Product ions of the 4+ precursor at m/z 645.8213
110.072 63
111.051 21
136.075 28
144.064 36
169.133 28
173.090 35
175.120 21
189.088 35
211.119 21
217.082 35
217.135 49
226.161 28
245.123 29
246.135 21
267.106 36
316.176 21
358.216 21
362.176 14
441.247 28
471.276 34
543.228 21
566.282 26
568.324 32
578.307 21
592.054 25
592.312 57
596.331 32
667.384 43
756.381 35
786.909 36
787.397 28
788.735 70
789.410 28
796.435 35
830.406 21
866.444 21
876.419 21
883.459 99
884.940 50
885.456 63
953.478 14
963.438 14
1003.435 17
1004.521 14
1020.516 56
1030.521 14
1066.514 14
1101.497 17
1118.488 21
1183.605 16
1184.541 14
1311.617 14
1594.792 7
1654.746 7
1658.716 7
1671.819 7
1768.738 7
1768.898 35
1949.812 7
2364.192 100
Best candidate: DTPFLTHPVFNQYHSEHELLR
Match confidence: high, 99%
PTMs: none; Calculated mass: 2579.2557 Da; Precursor neutral mass: 2579.256 Da; Order taken from the database: D1-T2, F4-T6, V9-Q12, H17-L20
Fragment ions: 110.072 [imm H], 136.075 [imm Y], 175.120 [y1], 189.088 [a2], 217.082 [b2], 267.106 [internal EH], 543.228 [internal NQYH], 667.384 [y5], 756.381 [y18^3], 788.735 [y19^3], 796.435 [y6], 866.444 [y7-NH3], 876.419 [y14-NH3^2], 883.459 [y7], 884.940 [y14^2], 953.478 [y15^2], 1020.516 [y8], 1183.605 [y9], 1671.819 [y13], 1768.898 [y14], 2364.192 [y19]

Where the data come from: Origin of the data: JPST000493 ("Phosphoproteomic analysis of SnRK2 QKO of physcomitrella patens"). Recorded for this sample: organism: Physcomitrella patens. The digesting enzyme was trypsin. Spectra were acquired on TripleTOF 5600.